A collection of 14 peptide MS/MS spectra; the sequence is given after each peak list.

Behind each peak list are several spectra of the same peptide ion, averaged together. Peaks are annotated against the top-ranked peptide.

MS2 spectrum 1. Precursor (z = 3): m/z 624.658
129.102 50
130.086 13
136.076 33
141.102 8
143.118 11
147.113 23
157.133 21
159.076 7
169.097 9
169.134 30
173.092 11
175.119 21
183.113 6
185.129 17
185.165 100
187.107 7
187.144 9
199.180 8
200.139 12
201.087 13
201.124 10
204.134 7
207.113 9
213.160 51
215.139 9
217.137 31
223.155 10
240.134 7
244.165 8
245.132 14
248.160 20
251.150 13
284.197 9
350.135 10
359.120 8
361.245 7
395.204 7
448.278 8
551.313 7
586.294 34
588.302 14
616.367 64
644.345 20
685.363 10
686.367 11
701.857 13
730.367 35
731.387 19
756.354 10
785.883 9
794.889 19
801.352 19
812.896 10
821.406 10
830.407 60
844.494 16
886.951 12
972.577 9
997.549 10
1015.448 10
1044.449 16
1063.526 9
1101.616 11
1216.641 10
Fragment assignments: {"a2": 185.165, "y6": 616.367, "y16^2": 830.407, "b2": 213.160, "y1-H2O": 129.102, "y14^2": 730.367, "y1": 147.113, "int. LA-CO": 157.133, "y12^2": 644.345, "y2": 248.160, "y15^2": 794.889, "y7": 731.387, "int. LA": 185.129, "y1-NH3": 130.086, "int. AE": 201.087, "y13^2": 701.857, "y17^2": 886.951, "y10": 1101.616, "int. AE-CO": 173.092, "y11": 1216.641, "int. SL": 201.124, "y16-H2O^2": 821.406, "int. LT-CO": 187.144, "y9": 972.577, "b3": 284.197, "int. LT": 215.139, "y15-H2O^2": 785.883, "int. PA": 169.097, "int. GN[Deamidated]AD": 359.120, "y4": 448.278, "int. PA-CO": 141.102, "y10^2": 551.313, "y3": 361.245, "int. AS": 159.076, "int. SL-H2O": 183.113}
Sequence: VLAEGN[Deamidated]ADEKLDPASLTK
Chance of being right: 99%
Runners-up: none
Elemental formula: C80H134N20O31 | Calculated monoisotopic mass: 1870.9524 Da | From protein: D-alanyl-D-alanine carboxypeptidase DacC (dacC, P08506) | Protein positions: 52-69 | Species: Escherichia coli

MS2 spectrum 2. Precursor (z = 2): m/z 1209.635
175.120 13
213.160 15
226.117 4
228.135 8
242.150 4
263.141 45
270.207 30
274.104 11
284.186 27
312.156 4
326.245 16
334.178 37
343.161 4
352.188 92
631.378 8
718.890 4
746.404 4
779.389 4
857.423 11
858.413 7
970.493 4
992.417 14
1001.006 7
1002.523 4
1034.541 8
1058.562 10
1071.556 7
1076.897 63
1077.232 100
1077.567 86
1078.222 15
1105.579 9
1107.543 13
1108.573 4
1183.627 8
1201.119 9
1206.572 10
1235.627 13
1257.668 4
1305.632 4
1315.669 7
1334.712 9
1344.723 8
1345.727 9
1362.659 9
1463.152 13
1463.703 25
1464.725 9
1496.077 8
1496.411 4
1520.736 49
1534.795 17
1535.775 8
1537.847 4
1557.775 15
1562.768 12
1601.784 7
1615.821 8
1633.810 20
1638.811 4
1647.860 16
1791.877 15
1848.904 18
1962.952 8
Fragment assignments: {"y13": 1520.736, "y12": 1463.703, "y14": 1633.810, "y17": 1848.904, "b3": 326.245, "b2": 213.160, "y16": 1791.877, "y1": 175.120, "y12+i": 1464.725, "y11": 1362.659, "prec-NH3^2": 1201.119, "y5": 631.378, "int. AIG": 242.150, "y6": 746.404}
Sequence: VIILMGSAIGTC[Carbamidomethyl]EEVVDELLTR
Chance of being right: 99%
Runners-up: none
Elemental formula: C104H180N26O35S2 | Calculated monoisotopic mass: 2417.2546 Da | From protein: Probable pyruvate-flavodoxin oxidoreductase (ydbK, P52647) | Protein positions: 268-289 | Species: Escherichia coli

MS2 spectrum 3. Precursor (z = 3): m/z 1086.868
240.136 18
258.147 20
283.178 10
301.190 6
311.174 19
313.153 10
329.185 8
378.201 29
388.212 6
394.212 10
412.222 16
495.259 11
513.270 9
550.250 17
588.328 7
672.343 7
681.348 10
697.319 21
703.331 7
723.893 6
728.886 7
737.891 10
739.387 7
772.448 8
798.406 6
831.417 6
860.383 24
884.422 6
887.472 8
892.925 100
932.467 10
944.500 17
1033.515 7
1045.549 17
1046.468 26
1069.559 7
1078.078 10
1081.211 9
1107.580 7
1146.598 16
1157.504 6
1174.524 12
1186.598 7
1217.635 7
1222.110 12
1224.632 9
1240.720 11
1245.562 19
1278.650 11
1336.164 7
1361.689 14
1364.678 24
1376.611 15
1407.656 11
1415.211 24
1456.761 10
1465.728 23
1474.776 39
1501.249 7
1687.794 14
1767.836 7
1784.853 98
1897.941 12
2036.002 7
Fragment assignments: {"y16^2": 892.925, "y16": 1784.853, "b15": 1474.776, "y4": 378.201, "y9": 1046.468, "y26^2": 1415.211, "y8": 860.383, "y25^2": 1364.678, "y27^2": 1465.728, "y7": 697.319, "b3": 258.147, "y11": 1245.562, "b4-H2O": 311.174, "b3-H2O": 240.136, "y6": 550.250, "b5-H2O": 412.222, "y12": 1376.611, "b14": 1361.689, "y15": 1687.794, "y22^2": 1222.110, "y10": 1174.524, "y17": 1897.941, "y23^2": 1278.650, "b14^2": 681.348, "b15^2": 737.891, "b15-H2O": 1456.761, "b6-H2O": 513.270, "prec-NH3^3": 1081.211, "b13": 1224.632, "b4": 329.185, "y21^2": 1186.598, "b15-H2O^2": 728.886, "b8": 703.331, "b14-H2O^2": 672.343, "y16-NH3": 1767.836, "y28^2": 1501.249, "y24^2": 1336.164, "b12-H2O": 1069.559, "y10-NH3": 1157.504, "y16-NH3^2": 884.422, "int. HHL": 388.212, "b9-H2O": 798.406, "a4": 301.190}
Sequence: VGTATTGDIATVHHLPPTLMAQWYFGDSGSK
Chance of being right: 99%
Runners-up: none
Elemental formula: C146H220N38O45S | Calculated monoisotopic mass: 3257.5815 Da

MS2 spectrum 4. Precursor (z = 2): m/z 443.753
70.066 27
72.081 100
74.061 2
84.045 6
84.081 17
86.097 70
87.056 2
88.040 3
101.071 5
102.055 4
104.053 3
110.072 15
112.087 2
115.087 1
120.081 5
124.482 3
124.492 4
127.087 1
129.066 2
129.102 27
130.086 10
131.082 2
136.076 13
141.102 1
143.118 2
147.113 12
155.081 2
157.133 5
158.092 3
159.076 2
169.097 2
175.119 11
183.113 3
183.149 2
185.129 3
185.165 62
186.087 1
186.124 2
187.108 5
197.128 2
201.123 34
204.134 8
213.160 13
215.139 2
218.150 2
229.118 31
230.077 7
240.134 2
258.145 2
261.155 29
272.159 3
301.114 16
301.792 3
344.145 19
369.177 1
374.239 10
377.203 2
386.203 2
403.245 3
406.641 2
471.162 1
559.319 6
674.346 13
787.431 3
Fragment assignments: {"imm(V)": 72.081, "imm(L/I)": 86.097, "a2": 185.165, "int. LD-CO": 201.123, "int. LD": 229.118, "y3": 261.155, "y1-H2O": 129.102, "imm(K-NH3)": 84.081, "int. DNA": 301.114, "y7": 674.346, "b2": 213.160, "y1": 147.113, "y4": 374.239, "y1-NH3": 130.086, "y2": 204.134, "int. DN": 230.077, "y6": 559.319, "y2-NH3": 187.108, "int. AI-CO": 157.133, "int. NA-CO": 158.092, "y8": 787.431, "imm(D)": 88.040, "int. AI": 185.129, "y2-H2O": 186.124, "imm(N)": 87.056, "int. NA": 186.087}
Sequence: VLDNAIGGK
Chance of being right: 99%
Runners-up: none
Elemental formula: C38H67N11O13 | Calculated monoisotopic mass: 885.4920 Da | From protein: Iron(3+)-hydroxamate-binding protein FhuD (fhuD, P07822) | Protein positions: 287-295 | Species: Escherichia coli

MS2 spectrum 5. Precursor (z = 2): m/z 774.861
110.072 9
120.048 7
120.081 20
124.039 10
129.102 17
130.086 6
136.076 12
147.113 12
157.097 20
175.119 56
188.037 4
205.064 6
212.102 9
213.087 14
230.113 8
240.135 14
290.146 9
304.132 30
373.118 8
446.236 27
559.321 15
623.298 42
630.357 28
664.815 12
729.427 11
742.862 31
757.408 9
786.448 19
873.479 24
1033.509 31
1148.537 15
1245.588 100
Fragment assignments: {"y12": 1245.588, "y1": 175.119, "y12^2": 623.298, "y10": 1033.509, "prec-CH4SO^2": 742.862, "b3": 304.132, "y6": 630.357, "y4": 446.236, "y9": 873.479, "b2": 157.097, "y8": 786.448, "a2": 129.102, "y11": 1148.537, "y5": 559.321, "int. PD": 213.087, "b3-CH4SO": 240.135, "y7": 729.427, "y2": 290.146, "int. PDC[Carbamidomethyl]": 373.118, "int. GM[Oxidation]": 205.064}
Sequence: VGM[Oxidation]PDC[Carbamidomethyl]SGVALGVDR
Chance of being right: 99%
Runners-up: none
Elemental formula: C62H105N19O23S2 | Calculated monoisotopic mass: 1547.7072 Da | From protein: Elongation factor P--(R)-beta-lysine ligase (epmA, P0A8N7) | Protein positions: 289-303 | Species: Escherichia coli

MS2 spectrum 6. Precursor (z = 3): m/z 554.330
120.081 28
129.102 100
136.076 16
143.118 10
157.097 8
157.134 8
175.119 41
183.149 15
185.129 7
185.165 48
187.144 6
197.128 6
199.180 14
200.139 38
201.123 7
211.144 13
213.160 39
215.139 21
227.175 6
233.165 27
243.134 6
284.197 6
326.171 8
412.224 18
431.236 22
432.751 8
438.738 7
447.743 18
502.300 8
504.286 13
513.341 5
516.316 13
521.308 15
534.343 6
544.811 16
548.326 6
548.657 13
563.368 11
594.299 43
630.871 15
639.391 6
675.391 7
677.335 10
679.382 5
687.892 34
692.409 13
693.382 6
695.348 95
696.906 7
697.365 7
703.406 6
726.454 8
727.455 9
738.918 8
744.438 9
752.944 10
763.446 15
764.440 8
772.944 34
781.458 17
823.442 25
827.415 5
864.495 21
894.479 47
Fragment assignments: {"a2": 129.102, "y1": 175.119, "y14-NH3^2": 772.944, "y12-NH3^2": 687.892, "imm(F)": 120.081, "y14^2": 781.458, "y11-NH3^2": 630.871, "y14^3": 521.308, "prec-NH3^3": 548.657, "y13^2": 752.944, "y13-NH3^2": 744.438, "b2": 157.097, "y13^3": 502.300, "prec-H2O^3": 548.326, "y11^2": 639.391, "y4": 534.343}
Sequence: VGINGFGRIGRIVFR
Chance of being right: 90%
Runners-up: none
Elemental formula: C76H125N25O17 | Calculated monoisotopic mass: 1659.9685 Da | From protein: Glyceraldehyde-3-phosphate dehydrogenase A (gapA, P0A9B2) | Protein positions: 5-19 | Species: Escherichia coli

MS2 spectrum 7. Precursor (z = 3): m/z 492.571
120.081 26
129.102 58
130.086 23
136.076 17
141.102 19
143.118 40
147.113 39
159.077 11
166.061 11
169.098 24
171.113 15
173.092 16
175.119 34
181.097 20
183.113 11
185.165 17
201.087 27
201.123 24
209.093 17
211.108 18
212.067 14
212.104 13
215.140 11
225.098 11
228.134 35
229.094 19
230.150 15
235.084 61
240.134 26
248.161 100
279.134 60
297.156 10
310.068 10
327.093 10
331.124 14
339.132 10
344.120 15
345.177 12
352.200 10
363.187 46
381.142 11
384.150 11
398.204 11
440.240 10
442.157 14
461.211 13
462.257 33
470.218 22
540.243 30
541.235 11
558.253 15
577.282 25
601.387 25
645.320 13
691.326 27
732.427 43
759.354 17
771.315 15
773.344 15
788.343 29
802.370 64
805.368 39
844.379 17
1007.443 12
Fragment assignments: {"y2": 248.161, "y1-H2O": 129.102, "y3": 363.187, "y1": 147.113, "y7": 805.368, "b2": 228.134, "y4": 462.257, "b6-H2O": 540.243, "y7-NH3": 788.343, "y6": 691.326, "y5": 577.282, "y1-NH3": 130.086, "b2-NH3": 211.108, "y3-H2O^2": 173.092, "int. NND": 344.120, "b6": 558.253, "y2-H2O": 230.150, "int. TGDG": 331.124, "y3-H2O": 345.177}
Sequence: VQTGDGINNDVDTK
Chance of being right: 99%
Runners-up: none
Elemental formula: C59H98N18O26 | Calculated monoisotopic mass: 1474.6900 Da | From protein: Uncharacterized protein YbgS (ybgS, P0AAV6) | Protein positions: 107-120 | Species: Escherichia coli

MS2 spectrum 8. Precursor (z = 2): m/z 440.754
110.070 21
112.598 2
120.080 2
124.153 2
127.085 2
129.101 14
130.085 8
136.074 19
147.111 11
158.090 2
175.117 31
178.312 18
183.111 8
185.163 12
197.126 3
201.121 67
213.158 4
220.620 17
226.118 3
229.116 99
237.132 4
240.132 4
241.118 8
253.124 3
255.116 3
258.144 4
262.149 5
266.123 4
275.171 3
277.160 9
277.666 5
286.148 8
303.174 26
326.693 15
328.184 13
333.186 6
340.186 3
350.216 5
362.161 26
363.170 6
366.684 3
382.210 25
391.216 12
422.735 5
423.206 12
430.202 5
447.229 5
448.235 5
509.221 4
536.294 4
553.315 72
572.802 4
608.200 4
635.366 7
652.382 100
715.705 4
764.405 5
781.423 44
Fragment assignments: {"y5": 652.382, "b2": 229.116, "y4": 553.315, "a2": 201.121, "y6": 781.423, "y1": 175.117, "y2": 303.174, "y6-H2O^2": 382.210, "imm(H)": 110.070, "y5^2": 326.693, "b3": 328.184, "y6^2": 391.216, "int. VI-CO": 185.163, "y3-NH3": 423.206, "y4^2": 277.160, "y2-NH3": 286.148, "y4^2+i": 277.666, "int. VIH": 350.216, "int. VI": 213.158, "y4-NH3": 536.294, "int. HQ": 266.123, "y1-NH3": 158.090}
Sequence: VEVIHQR
Chance of being right: 98%
Runners-up: none
Elemental formula: C38H65N13O11 | Calculated monoisotopic mass: 879.4926 Da | From protein: Dipeptidyl carboxypeptidase (dcp, P24171) | Protein positions: 136-142 | Species: Escherichia coli

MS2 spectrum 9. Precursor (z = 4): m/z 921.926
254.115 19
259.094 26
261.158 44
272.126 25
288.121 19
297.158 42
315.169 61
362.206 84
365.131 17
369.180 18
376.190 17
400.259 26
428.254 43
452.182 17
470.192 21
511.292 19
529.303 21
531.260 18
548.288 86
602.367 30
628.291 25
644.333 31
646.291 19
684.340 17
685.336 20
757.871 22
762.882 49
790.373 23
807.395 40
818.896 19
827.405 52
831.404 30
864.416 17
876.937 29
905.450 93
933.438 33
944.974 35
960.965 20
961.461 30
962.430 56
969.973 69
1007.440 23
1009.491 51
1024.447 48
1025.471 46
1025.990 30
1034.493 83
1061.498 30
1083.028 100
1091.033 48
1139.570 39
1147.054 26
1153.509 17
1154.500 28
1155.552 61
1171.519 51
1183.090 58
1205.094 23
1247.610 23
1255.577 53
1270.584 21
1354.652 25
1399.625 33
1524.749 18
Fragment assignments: {"b3": 315.169, "b10": 1171.519, "b9": 1024.447, "y2": 261.158, "b4": 428.254, "b3-H2O": 297.158, "b7": 807.395, "b12": 1399.625, "b6": 644.333, "b10-NH3": 1154.500, "a4": 400.259, "b7-NH3": 790.373, "b5": 529.303, "b11": 1270.584, "b5-H2O": 511.292, "int. GC[Carbamidomethyl]F": 365.131, "b8": 864.416, "b10-H2O": 1153.509, "int. FVE": 376.190}
Sequence: VTNLTDYGC[Carbamidomethyl]FVEIEEGVEGLVHVSEMDWTNKN
Chance of being right: 90%
Runners-up: none
Elemental formula: C160H242N40O56S2 | Calculated monoisotopic mass: 3683.6760 Da | From protein: Small ribosomal subunit protein bS1 (rpsA, P0AG67) | Protein positions: 284-315 | Species: Escherichia coli

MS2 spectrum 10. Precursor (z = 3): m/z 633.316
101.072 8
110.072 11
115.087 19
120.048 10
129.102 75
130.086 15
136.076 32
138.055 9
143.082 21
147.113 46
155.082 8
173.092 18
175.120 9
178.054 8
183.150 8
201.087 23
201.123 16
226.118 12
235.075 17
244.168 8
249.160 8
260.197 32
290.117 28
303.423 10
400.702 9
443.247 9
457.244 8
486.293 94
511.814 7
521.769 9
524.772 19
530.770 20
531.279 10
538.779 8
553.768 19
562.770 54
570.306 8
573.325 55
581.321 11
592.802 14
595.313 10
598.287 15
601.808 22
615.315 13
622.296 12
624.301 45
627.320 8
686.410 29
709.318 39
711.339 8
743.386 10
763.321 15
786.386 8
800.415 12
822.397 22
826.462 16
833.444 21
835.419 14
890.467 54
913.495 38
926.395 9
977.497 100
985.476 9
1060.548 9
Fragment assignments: {"y1-H2O": 129.102, "y1": 147.113, "y6": 709.318, "b8": 913.495, "imm(Y)": 136.076, "y7": 822.397, "a2": 201.123, "y10-H2O^2": 598.287, "y1-NH3": 130.086, "y14^2": 835.419, "y5": 622.296, "b7": 800.415, "b10^2": 595.313, "y8": 985.476, "b7^2": 400.702, "b9^2": 538.779, "prec-H2O^3": 627.320, "b8^2": 457.244, "imm(Q)": 101.072}
Sequence: VEGRKDDLYLSSEQMK
Chance of being right: 90%
Runners-up: none
Elemental formula: C80H132N22O29S | Calculated monoisotopic mass: 1896.9251 Da | From protein: Ribonuclease R (rnr, P21499) | Protein positions: 101-116 | Species: Escherichia coli

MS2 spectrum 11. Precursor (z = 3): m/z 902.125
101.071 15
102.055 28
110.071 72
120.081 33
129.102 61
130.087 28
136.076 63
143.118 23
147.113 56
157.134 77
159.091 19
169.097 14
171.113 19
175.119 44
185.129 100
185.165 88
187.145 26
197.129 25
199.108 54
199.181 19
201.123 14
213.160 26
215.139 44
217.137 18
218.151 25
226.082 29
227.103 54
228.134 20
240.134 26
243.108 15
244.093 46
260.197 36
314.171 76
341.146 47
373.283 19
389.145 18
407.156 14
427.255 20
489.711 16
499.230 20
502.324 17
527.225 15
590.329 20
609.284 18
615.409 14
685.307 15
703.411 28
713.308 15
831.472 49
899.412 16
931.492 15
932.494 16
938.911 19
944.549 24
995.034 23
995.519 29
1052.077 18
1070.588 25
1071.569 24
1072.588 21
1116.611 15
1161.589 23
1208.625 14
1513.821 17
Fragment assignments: {"a2": 185.165, "imm(H)": 110.071, "y1-H2O": 129.102, "y1": 147.113, "y2": 260.197, "imm(E)": 102.055, "y1-NH3": 130.087, "b2": 213.160, "int. PAA": 240.134, "y3^2": 187.145, "imm(W)": 159.091, "y3": 373.283, "y4": 502.324, "y15": 1513.821, "y8": 932.494, "imm(Q)": 101.071, "y5": 615.409}
Sequence: VLPEN[Deamidated]WWQHPAALGATDSDIEIIK
Chance of being right: 90%
Runners-up: none
Elemental formula: C124H186N30O38 | Calculated monoisotopic mass: 2703.3544 Da | From protein: Isochorismatase family protein YecD (yecD, P0ADI7) | Protein positions: 78-101 | Species: Escherichia coli

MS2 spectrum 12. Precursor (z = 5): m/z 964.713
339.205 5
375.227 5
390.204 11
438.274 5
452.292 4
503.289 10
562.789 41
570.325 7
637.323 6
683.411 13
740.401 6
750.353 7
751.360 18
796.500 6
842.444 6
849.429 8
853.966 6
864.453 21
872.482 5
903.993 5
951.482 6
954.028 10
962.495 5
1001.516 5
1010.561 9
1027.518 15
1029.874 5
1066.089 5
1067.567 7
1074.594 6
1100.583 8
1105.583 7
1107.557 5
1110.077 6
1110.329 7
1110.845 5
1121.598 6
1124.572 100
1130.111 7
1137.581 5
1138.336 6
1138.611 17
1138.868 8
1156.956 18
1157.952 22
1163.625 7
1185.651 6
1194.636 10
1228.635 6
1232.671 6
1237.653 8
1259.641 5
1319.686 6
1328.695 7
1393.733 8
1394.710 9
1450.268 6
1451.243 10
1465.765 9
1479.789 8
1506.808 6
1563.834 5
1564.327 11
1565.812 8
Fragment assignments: {"y9": 1124.572, "y9^2": 562.789, "y7": 864.453, "y6": 751.360, "y8": 1027.518, "b29^2": 1564.327, "y12": 1465.765, "y39^3": 1479.789, "y10": 1237.653, "b26^2": 1393.733, "int. PYLNFD": 750.353, "b34^3": 1232.671, "b25-NH3^2": 1319.686, "b27^2": 1450.268, "y18-NH3^2": 1074.594, "b20^2": 1121.598, "y5": 637.323, "b12": 1228.635, "b28^2": 1506.808, "y3": 375.227, "y9-NH3": 1107.557, "b5-H2O": 452.292}
Sequence: VAVLSVTEGEDKPLKYPHMFAAASLMLLN[Deamidated]KVDLLPYLNFDVEK
Chance of being right: 90%
Runners-up: none
Elemental formula: C223H352N50O64S2 | Calculated monoisotopic mass: 4818.5268 Da | From protein: Hydrogenase maturation factor HypB (hypB, P0AAN3) | Protein positions: 210-252 | Species: Escherichia coli

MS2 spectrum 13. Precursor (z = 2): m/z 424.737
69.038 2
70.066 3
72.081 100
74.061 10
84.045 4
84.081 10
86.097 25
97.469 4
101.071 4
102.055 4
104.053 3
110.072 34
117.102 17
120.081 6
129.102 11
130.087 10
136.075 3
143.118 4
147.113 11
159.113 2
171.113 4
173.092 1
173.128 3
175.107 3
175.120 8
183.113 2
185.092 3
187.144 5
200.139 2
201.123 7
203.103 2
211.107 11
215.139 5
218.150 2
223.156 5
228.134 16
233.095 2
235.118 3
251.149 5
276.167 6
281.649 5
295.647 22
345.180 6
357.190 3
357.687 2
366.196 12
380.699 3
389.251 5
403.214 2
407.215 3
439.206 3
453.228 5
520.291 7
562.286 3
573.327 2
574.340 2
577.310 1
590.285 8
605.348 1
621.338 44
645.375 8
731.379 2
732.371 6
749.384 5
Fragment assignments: {"imm(V)": 72.081, "y5": 621.338, "imm(L/I)": 86.097, "b2": 228.134, "y6-H2O^2": 366.196, "b2-NH3": 211.107, "imm(T)": 74.061, "y1": 175.120, "y4": 520.291, "y2": 276.167, "y6-NH3": 732.371, "int. IT-CO": 187.144, "int. IT": 215.139, "y3": 389.251, "imm(Q)": 101.071, "imm(Q-NH3)": 84.045, "imm(M)": 104.053, "a2": 200.139, "int. TM": 233.095}
Sequence: VQTMITR
Chance of being right: 99%
Runners-up: none
Elemental formula: C35H65N11O11S | Calculated monoisotopic mass: 847.4586 Da | From protein: Type I restriction enzyme EcoKI endonuclease subunit (hsdR, P08956) | Protein positions: 774-780 | Species: Escherichia coli

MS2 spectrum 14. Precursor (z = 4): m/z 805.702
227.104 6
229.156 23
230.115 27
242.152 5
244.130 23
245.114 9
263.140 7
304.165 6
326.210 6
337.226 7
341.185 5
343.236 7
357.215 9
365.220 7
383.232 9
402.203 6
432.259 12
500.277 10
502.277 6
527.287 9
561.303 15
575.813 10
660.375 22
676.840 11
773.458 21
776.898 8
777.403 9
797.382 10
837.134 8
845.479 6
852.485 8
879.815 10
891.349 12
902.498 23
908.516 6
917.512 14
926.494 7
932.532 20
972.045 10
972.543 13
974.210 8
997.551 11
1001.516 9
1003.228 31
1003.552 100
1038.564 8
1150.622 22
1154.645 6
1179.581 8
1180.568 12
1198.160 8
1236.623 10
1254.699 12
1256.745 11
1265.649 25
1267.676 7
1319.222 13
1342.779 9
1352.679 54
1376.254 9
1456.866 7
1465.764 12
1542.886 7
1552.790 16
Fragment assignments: {"y8": 1003.552, "y11": 1352.679, "y26^3": 1003.228, "y10": 1265.649, "y7": 902.498, "y9": 1150.622, "y5": 660.375, "y6": 773.458, "y13": 1552.790, "y4": 561.303, "y23^3": 917.512, "y22^2": 1319.222, "y12": 1465.764, "y3": 432.259, "y21^2": 1254.699, "y11^2": 676.840, "y9^2": 575.813, "y22^3": 879.815, "y13^2+i": 777.403, "b4": 357.215, "y18^2": 1038.564, "y20^2": 1198.160, "y13^2": 776.898, "y25^3": 974.210, "y8^2": 502.277, "y2": 304.165}
Sequence: VISGLLEIYRPLLSLSLSDFTELVEKER
Chance of being right: 99%
Runners-up: none
Elemental formula: C147H243N35O45 | Calculated monoisotopic mass: 3218.7802 Da | From protein: Deoxyguanosinetriphosphate triphosphohydrolase (dgt, P15723) | Protein positions: 406-433 | Species: Escherichia coli

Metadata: The sample comes from Escherichia coli. Fragmentation type: HCD.